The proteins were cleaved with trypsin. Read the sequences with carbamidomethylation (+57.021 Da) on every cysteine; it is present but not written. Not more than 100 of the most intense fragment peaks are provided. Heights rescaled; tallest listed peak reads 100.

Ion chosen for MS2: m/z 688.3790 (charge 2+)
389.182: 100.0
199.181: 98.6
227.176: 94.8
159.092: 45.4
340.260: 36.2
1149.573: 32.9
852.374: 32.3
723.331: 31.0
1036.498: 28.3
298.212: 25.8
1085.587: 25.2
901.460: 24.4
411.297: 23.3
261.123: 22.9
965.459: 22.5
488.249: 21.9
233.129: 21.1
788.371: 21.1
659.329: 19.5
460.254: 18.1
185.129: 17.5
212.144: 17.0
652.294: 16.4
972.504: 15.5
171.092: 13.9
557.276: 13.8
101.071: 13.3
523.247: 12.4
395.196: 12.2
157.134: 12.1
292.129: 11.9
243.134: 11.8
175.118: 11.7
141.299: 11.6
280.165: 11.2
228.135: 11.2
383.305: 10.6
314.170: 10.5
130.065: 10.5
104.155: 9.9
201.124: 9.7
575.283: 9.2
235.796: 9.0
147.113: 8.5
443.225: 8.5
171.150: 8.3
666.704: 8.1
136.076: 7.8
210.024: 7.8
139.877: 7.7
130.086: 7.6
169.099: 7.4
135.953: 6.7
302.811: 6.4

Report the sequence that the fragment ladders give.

From precursor m/z 688.3790 and charge 2+, the neutral mass comes to 1374.743 Da.

y series, C-terminal end first, starting from the mass of water plus a proton (19.018):
y1 147.113: +128.095 = K
y3 395.196: +248.083 = a gap consistent with M(+15.99) + T
y4 523.247: +128.051 = Q
y5 652.294: +129.047 = E
y6 723.331: +71.037 = A
y7 852.374: +129.043 = E
y8 965.459: +113.085 = L/I
y9 1036.498: +71.039 = A
y10 1149.573: +113.075 = L/I
Gap between the last y ion and the whole peptide (MH+): 226.18 = tentatively L/I + L/I

Starting from a proton (1.007), the b series reads from the N-terminus:
b2 227.176: +226.169 = tentatively L/I + L/I
b3 340.260: +113.084 = L/I
b4 411.297: +71.037 = A

From these steps alone: [226.169]LALEAEQ[248.083]K. L stands for leucine or isoleucine, which have the same mass.

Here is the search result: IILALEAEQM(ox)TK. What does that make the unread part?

II weighs 226.168, for the gap of 226.169.
M(ox)T weighs 248.083, for the gap of 248.083.
The whole peptide comes to 1374.743 Da, against 1374.743 measured.

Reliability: 99%
Fragment ions: 147.113 -> y1, 395.196 -> y3, 523.247 -> y4, 652.294 -> y5, 723.331 -> y6, 852.374 -> y7, 965.459 -> y8, 1036.498 -> y9, 1149.573 -> y10, 575.283 -> y10²⁺, 227.176 -> b2, 340.260 -> b3, 411.297 -> b4, 130.086 -> y1-NH3, 901.460 -> y8-CH4SO, 972.504 -> y9-CH4SO, 1085.587 -> y10-CH4SO, 199.181 -> a2, 157.134 -> int. LA-CO, 185.129 -> int. LA, 243.134 -> int. LE, 298.212 -> int. ILA, 314.170 -> int. ALE, 101.071 -> imm Q